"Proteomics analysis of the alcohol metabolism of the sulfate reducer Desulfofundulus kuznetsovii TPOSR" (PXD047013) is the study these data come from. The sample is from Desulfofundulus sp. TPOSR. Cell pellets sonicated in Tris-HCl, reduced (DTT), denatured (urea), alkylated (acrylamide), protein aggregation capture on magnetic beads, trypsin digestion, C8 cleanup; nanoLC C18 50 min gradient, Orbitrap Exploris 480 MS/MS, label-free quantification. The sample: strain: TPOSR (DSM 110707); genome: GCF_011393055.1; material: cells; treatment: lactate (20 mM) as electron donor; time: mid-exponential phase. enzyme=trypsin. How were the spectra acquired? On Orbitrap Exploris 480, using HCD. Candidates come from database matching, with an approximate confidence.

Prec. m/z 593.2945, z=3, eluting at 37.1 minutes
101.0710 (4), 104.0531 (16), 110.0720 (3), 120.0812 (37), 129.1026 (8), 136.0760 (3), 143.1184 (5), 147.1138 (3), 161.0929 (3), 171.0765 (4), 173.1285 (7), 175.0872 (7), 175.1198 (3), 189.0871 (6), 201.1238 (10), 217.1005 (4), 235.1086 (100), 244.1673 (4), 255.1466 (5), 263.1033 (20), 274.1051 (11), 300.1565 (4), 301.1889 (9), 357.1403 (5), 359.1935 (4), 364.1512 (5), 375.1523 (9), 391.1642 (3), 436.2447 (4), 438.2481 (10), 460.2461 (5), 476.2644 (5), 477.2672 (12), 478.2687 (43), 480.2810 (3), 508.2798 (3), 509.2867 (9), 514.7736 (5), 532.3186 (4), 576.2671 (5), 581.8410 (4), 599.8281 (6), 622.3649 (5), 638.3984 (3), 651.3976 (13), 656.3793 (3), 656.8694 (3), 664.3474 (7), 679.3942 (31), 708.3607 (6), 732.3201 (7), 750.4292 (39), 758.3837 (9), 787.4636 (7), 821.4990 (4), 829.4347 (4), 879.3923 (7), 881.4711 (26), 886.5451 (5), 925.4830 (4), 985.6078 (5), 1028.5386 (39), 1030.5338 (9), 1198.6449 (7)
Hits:
* DFTSEGIFMAGLAHGPK	firm, 99%
Modifications: none
Chemical formula: C80H120N20O24S
Theoretical neutral mass: 1776.8505 Da
Matched intensity: 68%
Bonds covered: 14 of 16
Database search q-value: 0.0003
Measured neutral mass: 1776.862 Da
Cleavage: one end was not made by the enzyme
What each peak is:
m/z 147.1138: y1+
m/z 244.1673: y2+
m/z 301.1889: y3+
m/z 438.2481: y4+
m/z 509.2867: y5+
m/z 255.1466: y5++
m/z 622.3649: y6+
m/z 679.3942: y7+
m/z 750.4292: y8+
m/z 881.4711: y9+
m/z 1028.5386: y10+
m/z 514.7736: y10++
m/z 1198.6449: y12+
m/z 599.8281: y12++
m/z 664.3474: y13++
m/z 758.3837: y15++
m/z 263.1033: b2+
m/z 364.1512: b3+
m/z 129.1026: y1-H2O+
m/z 732.3201: b7-H2O+
m/z 879.3923: b8-H2O+
m/z 235.1086: a2+
m/z 161.0929: int. TS-CO
m/z 171.0765: int. TS-H2O
m/z 189.0871: int. TS
m/z 274.1051: int. SEG
m/z 300.1565: int. EGI
m/z 375.1523: int. TSEG
m/z 104.0531: imm. M
m/z 110.0720: imm. H
m/z 120.0812: imm. F